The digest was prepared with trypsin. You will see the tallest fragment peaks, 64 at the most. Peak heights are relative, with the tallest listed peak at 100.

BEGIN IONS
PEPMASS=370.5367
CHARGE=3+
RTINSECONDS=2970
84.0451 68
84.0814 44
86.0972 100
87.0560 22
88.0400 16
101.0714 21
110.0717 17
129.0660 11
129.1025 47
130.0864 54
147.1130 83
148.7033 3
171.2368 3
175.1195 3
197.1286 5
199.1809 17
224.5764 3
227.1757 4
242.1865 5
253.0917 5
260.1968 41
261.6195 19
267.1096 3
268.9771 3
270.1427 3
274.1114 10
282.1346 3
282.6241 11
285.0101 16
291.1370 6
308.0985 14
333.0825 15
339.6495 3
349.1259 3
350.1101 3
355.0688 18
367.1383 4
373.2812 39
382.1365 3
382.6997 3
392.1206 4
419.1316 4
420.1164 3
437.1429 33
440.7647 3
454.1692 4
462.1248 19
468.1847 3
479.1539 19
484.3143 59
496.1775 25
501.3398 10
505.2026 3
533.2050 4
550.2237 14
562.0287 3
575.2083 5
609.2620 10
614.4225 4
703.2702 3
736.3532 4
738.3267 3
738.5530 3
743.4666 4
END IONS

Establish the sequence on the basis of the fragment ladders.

From precursor m/z 370.5367 and charge 3+, the neutral mass comes to 1108.588 Da.

y series, read from the C-terminus, starting from water plus a proton (19.018):
y1 147.1130: +128.0952 = K
y2 260.1968: +113.0838 = L/I
y3 373.2812: +113.0844 = L/I
y4 501.3398: +128.0586 = Q
y5 614.4225: +113.0827 = L/I
y6 743.4666: +129.0441 = E
Spacing between the final y ion and MH+: 366.13 = a stretch of undetermined residues

b series, read from the N-terminus, starting from a proton (1.007):
b? 367.1383: +366.1310 = a stretch of undetermined residues
b? 496.1775: +129.0392 = E
b? 609.2620: +113.0845 = L/I

The steps fix {366.1310}ELQLLK, where a mass stands for residues that they leave open. Mass does not tell L from I, so L stands for either.

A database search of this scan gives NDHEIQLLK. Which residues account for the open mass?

NDH accounts for the 366.1310 gap (calc. 366.129).
Total: 1108.588 Da calculated, 1108.588 Da from the precursor.

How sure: very strong
Assignments:
* 86.0972 = imm. L/I
* 147.1130 = y1
* 84.0451 = imm. E-18
* 484.3143 = y4-17
* 130.0864 = y1-17
* 129.1025 = y1-18
* 84.0814 = imm. K-17
* 260.1968 = y2
* 373.2812 = y3
* 496.1775 = b4
* 87.0560 = a1
* 101.0714 = imm. Q
* 479.1539 = b4-17
* 199.1809 = int LL-28
* 110.0717 = imm. H
* 88.0400 = imm. D
* 501.3398 = y4
* 609.2620 = b5
* 253.0917 = int DH
* 242.1865 = y2-18
* 227.1757 = int LL
* 614.4225 = y5
* 743.4666 = y6
* 367.1383 = b3
* 350.1101 = b3-17
* 382.1365 = int DHE
* 468.1847 = a4
* 267.1096 = int HE
* 349.1259 = b3-18
* 440.7647 = y7(2+)